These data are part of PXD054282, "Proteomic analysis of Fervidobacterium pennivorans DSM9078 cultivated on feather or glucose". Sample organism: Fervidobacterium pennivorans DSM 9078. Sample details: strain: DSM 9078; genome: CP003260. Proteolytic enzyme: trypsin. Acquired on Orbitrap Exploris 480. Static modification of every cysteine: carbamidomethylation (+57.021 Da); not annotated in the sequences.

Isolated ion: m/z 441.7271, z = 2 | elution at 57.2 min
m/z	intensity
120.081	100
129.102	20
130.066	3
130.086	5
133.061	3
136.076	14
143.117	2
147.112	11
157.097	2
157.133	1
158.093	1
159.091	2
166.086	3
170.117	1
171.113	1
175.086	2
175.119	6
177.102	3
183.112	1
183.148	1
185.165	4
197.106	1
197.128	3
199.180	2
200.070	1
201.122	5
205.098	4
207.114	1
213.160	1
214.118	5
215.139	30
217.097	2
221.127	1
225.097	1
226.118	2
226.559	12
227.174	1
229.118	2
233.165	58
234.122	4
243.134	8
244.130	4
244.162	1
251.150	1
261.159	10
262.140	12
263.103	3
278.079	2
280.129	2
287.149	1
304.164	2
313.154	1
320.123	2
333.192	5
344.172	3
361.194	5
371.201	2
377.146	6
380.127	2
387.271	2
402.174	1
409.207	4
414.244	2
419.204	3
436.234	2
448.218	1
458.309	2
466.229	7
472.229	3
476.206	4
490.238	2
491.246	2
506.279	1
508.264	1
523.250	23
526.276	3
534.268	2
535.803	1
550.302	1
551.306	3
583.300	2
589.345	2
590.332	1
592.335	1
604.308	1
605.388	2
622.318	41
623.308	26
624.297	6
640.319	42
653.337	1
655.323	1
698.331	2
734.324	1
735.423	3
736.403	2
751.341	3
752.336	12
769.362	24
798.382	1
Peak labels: 120.08 is imm. F, 133.06 is y1, 215.14 is a2, 243.13 is b2, 263.10 is y2-NH3, 280.13 is y2, 419.20 is y3-NH3, 436.23 is y3, 490.24 is int(EGFR), 508.26 is int(GFRF), 583.30 is y4, 640.32 is y5, 752.34 is y6-NH3, 769.36 is y6
Likeliest peptide: LEGFRFN - 0.99
Mods: none
Theoretical neutral mass: 881.4396 Da
Mass error: +0.1 ppm
Backbone bonds with an ion: 6 of 6
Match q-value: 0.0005
Organism: Fervidobacterium pennivorans